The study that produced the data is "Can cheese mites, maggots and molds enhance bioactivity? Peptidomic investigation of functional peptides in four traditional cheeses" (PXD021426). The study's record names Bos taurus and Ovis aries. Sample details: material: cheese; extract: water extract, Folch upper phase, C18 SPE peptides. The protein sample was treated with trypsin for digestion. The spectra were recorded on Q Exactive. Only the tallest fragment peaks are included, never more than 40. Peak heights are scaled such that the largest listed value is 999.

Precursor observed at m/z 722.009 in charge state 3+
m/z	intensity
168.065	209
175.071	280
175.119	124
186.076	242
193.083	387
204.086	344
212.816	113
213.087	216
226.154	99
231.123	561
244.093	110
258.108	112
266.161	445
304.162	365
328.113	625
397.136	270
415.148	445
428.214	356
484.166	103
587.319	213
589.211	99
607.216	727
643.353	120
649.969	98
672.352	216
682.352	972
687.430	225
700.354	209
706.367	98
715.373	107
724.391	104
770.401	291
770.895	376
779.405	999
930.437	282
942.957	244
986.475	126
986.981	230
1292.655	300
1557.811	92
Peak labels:
  193.083 y2
  607.216 y6
  266.161 b2
  687.430 b6
  643.353 b12++
  715.373 b14++
  1557.811 b15
  779.405 b15++
  942.957 b18++
  986.475 b19++
  175.071 y2-H2O
  589.211 y6-H2O
  706.367 b14-H2O++
  770.401 b15-H2O++
  770.895 b15-NH3++
  213.087 int(PD)
  226.154 int(PK)
  258.108 int(AEG)
  328.113 int(PDD)
  415.148 int(PDDS)
  986.981 b19++ 13C
Interpretation: KHPKPVPVSN[Deamidated]AEGSQPDDSSS
Certainty: 70%
Competing matches: KHPKPVPVSNAEGSQ[Deamidated]PDDSSS - 10%
Same sequence; the site is what is uncertain.
Measured neutral mass: 2163.005 Da